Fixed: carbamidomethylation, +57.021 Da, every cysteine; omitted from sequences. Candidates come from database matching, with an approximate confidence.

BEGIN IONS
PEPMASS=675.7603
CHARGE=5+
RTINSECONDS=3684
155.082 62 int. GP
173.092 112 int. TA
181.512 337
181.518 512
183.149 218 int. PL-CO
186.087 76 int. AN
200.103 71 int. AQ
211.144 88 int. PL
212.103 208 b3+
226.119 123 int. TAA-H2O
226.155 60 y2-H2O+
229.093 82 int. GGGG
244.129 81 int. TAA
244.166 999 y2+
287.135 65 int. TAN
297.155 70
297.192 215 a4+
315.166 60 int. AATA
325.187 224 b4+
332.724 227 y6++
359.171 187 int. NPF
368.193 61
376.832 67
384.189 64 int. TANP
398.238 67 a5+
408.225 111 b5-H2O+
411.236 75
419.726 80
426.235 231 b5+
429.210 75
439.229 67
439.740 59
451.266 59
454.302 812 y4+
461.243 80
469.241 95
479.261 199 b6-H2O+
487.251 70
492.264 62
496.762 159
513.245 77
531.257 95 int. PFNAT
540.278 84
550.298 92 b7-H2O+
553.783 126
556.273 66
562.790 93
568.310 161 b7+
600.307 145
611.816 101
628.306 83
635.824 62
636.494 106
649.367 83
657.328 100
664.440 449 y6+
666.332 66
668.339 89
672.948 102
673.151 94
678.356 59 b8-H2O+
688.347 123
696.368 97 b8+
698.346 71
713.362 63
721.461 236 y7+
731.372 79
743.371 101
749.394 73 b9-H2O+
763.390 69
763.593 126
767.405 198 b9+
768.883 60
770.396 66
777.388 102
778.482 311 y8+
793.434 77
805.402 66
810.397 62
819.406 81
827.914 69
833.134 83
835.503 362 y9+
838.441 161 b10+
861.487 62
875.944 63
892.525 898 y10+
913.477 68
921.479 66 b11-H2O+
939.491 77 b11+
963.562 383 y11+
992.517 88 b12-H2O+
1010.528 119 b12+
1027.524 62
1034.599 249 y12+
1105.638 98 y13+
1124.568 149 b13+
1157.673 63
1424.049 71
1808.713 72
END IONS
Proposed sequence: GGPLTAAQAATANPFNATLSATAATAAAGGGGPIPLPK [0.99]
Chemical formula: C148H240N42O48
Calculated mass: 3373.7630 Da
Mass error: +0.6 ppm
Matched intensity: 64%
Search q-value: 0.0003
Observed mass: 3373.765 Da
Order not shown by the fragments: G1-P3, P14-T25, P33-I34, P35-L36, P37-K38

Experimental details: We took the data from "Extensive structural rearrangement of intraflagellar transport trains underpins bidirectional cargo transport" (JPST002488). The biological material was derived from Chlamydomonas reinhardtii. The enzyme used for digestion was trypsin. What were the spectra measured on? Orbitrap Eclipse.